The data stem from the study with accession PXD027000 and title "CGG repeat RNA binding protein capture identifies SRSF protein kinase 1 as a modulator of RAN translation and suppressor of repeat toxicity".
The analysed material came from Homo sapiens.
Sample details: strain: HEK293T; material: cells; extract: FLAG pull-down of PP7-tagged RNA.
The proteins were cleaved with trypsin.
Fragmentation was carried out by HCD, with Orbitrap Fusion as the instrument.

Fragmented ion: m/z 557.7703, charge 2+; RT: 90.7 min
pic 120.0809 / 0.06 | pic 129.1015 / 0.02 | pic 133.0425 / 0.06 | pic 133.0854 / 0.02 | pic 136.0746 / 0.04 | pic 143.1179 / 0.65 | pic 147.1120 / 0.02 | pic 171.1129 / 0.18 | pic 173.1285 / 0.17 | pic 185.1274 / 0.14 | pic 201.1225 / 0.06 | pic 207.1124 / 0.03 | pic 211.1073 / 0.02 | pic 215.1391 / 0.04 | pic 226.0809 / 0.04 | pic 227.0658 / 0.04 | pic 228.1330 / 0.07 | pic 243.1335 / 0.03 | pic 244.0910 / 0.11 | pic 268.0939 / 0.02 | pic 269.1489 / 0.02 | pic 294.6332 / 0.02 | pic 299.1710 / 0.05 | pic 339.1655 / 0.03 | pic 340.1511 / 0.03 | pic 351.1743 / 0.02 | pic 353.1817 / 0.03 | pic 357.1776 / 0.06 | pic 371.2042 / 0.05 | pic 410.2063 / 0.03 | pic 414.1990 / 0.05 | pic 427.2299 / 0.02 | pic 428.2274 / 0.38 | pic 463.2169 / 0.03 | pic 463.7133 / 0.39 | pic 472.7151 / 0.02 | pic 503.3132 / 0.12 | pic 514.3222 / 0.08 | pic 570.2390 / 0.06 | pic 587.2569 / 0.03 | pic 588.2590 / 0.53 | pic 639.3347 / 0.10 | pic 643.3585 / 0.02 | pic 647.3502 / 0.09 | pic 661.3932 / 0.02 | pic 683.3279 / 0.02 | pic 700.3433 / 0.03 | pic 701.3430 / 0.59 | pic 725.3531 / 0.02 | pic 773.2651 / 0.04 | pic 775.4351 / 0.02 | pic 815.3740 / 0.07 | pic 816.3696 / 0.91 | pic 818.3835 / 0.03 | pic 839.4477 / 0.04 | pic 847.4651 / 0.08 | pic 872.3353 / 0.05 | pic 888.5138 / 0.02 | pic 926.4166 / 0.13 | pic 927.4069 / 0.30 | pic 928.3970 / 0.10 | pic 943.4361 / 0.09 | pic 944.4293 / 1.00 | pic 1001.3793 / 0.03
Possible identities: {"AVQDLC(+57.02)GWR(+10.01)": "99%"}
PTMs: carbamidomethylation on C6 and a heavy SILAC label on R9; Elemental formula: C41[13C]6H73N11[15N]4O14S; Theoretical neutral mass: 1113.5265 Da; Precursor mass error: -0.4 ppm; Explained intensity: 75%; Cleavages seen: 7 of 8; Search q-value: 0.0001; Protein: Protein RCC2 (RCC2, Q9P258); Residues: 423-431; Taxon: Homo sapiens; Measured neutral mass: 1113.526 Da; Residues whose order the peaks leave open: A1-V2
Ions assigned: 944.4293 [y7], 816.3696 [y6], 143.1179 [a2], 701.3430 [y5], 588.2590 [y4], 463.7133 [y7-H2O^2], 428.2274 [y3], 927.4069 [y7-NH3], 171.1129 [b2], 185.1274 [y1], 926.4166 [y7-H2O], 244.0910 [internal-QD], 228.1330 [internal-VQ], 133.0425 [imm. C(cam)], 357.1776 [internal-QDL], 371.2042 [y2], 414.1990 [b4], 299.1710 [b3], 472.7151 [y7^2], 351.1743 [y5^2], 294.6332 [y4^2]